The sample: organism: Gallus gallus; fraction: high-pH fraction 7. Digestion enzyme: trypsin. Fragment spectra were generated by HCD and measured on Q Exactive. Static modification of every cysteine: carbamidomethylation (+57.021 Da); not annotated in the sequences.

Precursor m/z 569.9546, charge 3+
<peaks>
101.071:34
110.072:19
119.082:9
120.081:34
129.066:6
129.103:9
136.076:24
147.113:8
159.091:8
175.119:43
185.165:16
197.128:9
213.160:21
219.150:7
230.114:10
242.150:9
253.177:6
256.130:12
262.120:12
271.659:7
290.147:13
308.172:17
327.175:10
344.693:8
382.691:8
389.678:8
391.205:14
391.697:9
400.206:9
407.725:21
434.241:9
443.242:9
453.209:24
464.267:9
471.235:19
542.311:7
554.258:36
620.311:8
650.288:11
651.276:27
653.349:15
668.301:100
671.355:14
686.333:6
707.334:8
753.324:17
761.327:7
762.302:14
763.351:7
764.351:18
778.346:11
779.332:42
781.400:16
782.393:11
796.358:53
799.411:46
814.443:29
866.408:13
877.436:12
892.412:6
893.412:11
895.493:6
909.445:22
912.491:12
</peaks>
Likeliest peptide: LGHYVTQLQNTYDR (0.99)
PTMs: none
Formula: C75H114N22O24
Monoisotopic mass: 1706.8376 Da
Precursor mass error: +2.5 ppm
Matched intensity: 62%
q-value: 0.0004
Order not fixed by the main ion series: L1-H3, V5-T6
Interpreted peaks: y5 at 668.301 | y6 at 796.358 | b7 at 799.411 | y1 at 175.119 | y6-NH3 at 779.332 | y4 at 554.258 | Imm-Q at 101.071 | y5-NH3 at 651.276 | y3 at 453.209 | Imm-Y at 136.076 | y7 at 909.445 | b4 at 471.235 | Imm-H at 110.072 | b3 at 308.172 | b7-H2O at 781.400 | b6 at 671.355 | b7-H2O(2+) at 391.205 | y2 at 290.147 | b8 at 912.491 | y6-H2O at 778.346 | y5-H2O at 650.288 | b6-H2O(2+) at 327.175 | internal-TQ at 230.114 | a4 at 443.242 | b7-NH3(2+) at 391.697 | internal-QL at 242.150 | b7(2+) at 400.206 | y6-H2O(2+) at 389.678 | y7-NH3 at 892.412